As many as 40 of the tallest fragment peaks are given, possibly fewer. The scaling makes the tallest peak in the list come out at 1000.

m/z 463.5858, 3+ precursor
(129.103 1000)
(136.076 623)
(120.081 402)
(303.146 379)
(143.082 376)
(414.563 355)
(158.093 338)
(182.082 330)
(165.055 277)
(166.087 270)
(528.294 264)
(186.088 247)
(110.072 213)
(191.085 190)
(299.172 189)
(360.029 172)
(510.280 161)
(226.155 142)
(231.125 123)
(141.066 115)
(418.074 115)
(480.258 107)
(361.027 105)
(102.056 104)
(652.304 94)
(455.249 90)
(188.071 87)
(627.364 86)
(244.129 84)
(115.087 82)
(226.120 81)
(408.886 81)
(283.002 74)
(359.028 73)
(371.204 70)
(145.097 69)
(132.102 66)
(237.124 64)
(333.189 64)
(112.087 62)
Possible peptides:
#1 RVDRPLGDTGRF (prob. 90%)
PTMs: none
Elemental formula: C59H97N21O18
Theoretical neutral mass: 1387.7320 Da
Cleavages seen: 4 of 11
Protein match: HEAT repeat domain-containing protein (NITMOv2_4500, A0A0K2GJ22)
Position in protein: 433-444
Protein's organism: Nitrospira moscoviensis
Order not shown by the fragments: R1-D3, R4-L6, G7-D8, T9-R11
Annotation: 166.087 [y1], 480.258 [y4], 652.304 [y6], 371.204 [b3], 455.249 [b8^2+], 510.280 [b4-17], 112.087 [imm R-17], 120.081 [imm F]

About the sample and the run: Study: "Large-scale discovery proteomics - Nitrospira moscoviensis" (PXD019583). Taxonomy: Nitrospira moscoviensis. Conditions of this sample: strain: M-1; genome: NZ_CP011801.1; material: cells; medium: NOB mineral salts medium with nitrite; setting: membrane bioreactor, steady state; extract: membrane protein fraction (DDM solubilised). Enzyme used for proteolysis: chymotrypsin. The spectra were recorded on Q Exactive.